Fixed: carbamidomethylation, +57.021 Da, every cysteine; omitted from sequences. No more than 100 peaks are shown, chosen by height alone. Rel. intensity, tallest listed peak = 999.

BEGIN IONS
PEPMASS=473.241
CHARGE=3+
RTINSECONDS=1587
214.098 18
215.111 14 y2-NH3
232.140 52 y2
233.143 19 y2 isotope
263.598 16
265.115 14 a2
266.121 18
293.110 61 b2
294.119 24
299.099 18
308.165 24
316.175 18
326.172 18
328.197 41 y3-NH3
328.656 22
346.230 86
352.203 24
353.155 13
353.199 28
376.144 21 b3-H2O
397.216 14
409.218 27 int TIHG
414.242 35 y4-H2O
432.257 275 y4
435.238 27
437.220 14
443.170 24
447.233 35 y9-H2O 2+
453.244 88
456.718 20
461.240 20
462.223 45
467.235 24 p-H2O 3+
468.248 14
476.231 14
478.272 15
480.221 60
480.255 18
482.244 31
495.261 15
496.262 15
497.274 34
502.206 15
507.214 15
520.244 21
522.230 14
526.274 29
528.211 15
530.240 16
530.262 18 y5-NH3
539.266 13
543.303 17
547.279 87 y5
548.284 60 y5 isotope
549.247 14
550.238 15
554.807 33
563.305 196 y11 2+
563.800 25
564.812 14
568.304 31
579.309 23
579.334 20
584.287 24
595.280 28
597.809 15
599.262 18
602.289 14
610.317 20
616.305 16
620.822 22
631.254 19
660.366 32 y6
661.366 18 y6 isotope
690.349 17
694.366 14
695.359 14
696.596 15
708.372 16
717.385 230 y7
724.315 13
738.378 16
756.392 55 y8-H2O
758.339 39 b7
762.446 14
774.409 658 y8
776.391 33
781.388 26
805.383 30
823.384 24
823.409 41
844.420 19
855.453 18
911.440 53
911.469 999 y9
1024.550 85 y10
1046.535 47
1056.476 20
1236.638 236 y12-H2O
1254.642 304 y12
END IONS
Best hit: YETIHGGLDSIGR (99%)
PTMs: none; Theoretical neutral mass: 1416.6997 Da; Intensity explained: 68%; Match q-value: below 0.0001; Protein's organism: Caulobacter vibrioides; Neutral mass: 1416.701 Da; Residues the ladder does not order: S10-I11, G12-R13

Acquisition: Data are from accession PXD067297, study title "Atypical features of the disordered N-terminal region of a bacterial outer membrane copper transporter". Sample species: Caulobacter vibrioides NA1000. Recorded for this sample: strain: NA1000; medium: PYE. Proteolysis was carried out with trypsin. The mass spectrometer was timsTOF Pro.